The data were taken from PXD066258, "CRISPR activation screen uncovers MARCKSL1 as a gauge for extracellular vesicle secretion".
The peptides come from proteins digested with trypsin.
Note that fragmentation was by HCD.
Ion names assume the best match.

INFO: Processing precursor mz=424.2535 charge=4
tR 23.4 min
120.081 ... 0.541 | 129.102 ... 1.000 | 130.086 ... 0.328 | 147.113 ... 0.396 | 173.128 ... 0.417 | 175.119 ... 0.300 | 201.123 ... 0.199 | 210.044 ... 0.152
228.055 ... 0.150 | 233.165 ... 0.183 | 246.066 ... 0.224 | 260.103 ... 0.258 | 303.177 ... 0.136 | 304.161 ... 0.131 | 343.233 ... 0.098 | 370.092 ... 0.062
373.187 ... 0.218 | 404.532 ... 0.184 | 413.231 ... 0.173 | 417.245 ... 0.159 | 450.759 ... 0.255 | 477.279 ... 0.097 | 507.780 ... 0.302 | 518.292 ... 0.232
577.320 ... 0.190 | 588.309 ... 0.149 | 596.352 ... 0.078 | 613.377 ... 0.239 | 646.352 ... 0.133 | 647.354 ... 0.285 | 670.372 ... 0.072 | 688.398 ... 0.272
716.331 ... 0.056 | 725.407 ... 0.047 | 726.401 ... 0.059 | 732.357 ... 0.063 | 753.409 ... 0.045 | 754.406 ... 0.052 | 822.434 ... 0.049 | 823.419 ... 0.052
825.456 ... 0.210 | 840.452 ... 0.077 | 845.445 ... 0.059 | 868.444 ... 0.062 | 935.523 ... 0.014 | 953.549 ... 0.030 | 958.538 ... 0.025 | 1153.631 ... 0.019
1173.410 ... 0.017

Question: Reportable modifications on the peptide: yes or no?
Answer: No, there is none to report.

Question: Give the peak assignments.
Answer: 175.119 y1, 304.161 y2, 417.245 y3, 518.292 y4, 688.398 y6, 825.456 y7, 413.231 y7++, 953.549 y8, 477.279 y8++, 1153.631 y10, 577.320 y10++, 670.372 y12++

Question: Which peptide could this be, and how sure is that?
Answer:
1. KLLSVAEKHGLTLER: 99%

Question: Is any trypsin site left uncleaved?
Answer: 2 missed, following K1 and K8.

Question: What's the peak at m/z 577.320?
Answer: Ion: y10++. m/z: 577.320. Corresponds to the last 10 residues (AEKHGLTLER), charge 2+.